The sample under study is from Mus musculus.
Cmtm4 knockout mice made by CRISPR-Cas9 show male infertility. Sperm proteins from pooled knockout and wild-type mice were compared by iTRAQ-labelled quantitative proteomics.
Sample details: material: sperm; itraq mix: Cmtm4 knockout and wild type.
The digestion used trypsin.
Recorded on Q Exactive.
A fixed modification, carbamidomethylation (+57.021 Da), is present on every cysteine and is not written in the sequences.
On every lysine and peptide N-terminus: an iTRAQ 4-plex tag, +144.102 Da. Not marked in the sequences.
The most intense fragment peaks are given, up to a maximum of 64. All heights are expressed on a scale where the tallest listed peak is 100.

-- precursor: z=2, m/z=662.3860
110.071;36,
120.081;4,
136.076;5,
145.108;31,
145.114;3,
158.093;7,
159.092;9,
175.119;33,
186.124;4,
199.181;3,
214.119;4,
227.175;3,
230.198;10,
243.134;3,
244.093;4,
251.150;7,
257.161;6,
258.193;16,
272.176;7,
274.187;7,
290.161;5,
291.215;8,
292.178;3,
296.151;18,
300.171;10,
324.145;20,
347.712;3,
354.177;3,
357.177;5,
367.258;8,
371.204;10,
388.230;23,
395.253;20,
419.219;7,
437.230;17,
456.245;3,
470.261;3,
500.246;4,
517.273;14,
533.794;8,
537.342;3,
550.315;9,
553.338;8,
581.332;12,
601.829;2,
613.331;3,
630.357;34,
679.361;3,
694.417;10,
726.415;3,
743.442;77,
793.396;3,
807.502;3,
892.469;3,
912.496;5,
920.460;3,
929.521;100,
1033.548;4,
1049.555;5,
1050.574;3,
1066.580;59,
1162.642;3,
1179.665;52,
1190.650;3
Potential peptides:
  LHWLIENVR (almost certain, 99%)
Modified residues: only the fixed ones
Chemical formula: C59[13C]3H98N17[15N]O14
Theoretical neutral mass: 1322.7581 Da
Mass error: -0.5 ppm
Share of listed intensity explained: 84%
Bond coverage: 8 of 8
Source protein: glycerol kinase (Gykl1, Q8C635)
Residues: 154-162
Species: Mus musculus
Precursor neutral mass: 1322.757 Da
Order not shown by the fragments: none
Fragment matches: 110.071: Imm-H | 145.108: whole tag | 158.093: y1-NH3 | 159.092: Imm-W | 175.119: y1 | 186.124: internal NV-CO | 199.181: internal LI-CO | 214.119: internal NV | 227.175: internal LI | 230.198: a1 | 243.134: internal IE | 244.093: internal EN | 257.161: y2-NH3 | 258.193: b1 | 272.176: internal WL-CO | 274.187: y2 | 296.151: internal HW-CO | 300.171: internal WL | 324.145: internal HW | 347.712: b4++ | 357.177: internal IEN | 367.258: a2 | 371.204: y3-NH3 | 388.230: y3 | 395.253: b2 | 437.230: internal HWL | 456.245: internal IENV | 470.261: internal LIEN | 500.246: y4-NH3 | 517.273: y4 | 533.794: y8++ | 550.315: internal HWLI | 553.338: a3 | 581.332: b3 | 613.331: y5-NH3 | 630.357: y5 | 694.417: b4 | 726.415: y6-NH3 | 743.442: y6 | 807.502: b5 | 912.496: y7-NH3 | 929.521: y7 | 1049.555: y8-NH3 | 1066.580: y8